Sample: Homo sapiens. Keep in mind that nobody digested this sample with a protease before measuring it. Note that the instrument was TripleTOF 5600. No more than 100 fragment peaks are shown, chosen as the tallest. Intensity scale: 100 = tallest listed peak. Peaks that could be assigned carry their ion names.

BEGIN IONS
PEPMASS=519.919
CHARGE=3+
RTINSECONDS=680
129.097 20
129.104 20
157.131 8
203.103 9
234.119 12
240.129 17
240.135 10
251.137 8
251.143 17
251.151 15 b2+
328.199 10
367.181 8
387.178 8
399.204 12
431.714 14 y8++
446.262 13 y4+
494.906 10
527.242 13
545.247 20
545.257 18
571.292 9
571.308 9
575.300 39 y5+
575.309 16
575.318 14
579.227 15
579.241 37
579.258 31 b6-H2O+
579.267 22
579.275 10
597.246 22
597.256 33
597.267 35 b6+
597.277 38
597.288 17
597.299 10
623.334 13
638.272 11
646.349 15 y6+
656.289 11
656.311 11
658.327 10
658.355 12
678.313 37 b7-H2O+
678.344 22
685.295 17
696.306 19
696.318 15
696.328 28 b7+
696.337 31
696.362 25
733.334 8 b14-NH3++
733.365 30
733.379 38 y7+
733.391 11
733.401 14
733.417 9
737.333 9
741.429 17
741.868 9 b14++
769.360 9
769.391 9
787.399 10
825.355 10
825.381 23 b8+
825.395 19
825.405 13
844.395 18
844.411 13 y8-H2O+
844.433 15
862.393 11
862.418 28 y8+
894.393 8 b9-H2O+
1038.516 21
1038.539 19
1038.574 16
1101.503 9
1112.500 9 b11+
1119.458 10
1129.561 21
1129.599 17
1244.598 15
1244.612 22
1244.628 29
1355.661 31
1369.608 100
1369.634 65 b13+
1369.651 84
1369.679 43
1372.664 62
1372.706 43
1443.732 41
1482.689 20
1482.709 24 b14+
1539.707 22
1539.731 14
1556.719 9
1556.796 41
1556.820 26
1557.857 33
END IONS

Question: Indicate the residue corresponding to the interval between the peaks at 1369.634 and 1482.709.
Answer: Gap: 113.075 | Match: leucine or isoleucine (L/I) | Residue mass: 113.084

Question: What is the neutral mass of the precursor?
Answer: In daltons, 1556.735, from (m/z − 1.00728) × 3.

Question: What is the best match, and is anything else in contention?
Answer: IHGSDSVESAEKEIG, 99%

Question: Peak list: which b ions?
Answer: b2, b6, b7, b8, b11, b13 and b14.

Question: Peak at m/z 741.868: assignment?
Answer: The ion b14++ gives the peak at m/z 741.868; it corresponds to the first 14 residues (IHGSDSVESAEKEI), charge 2+.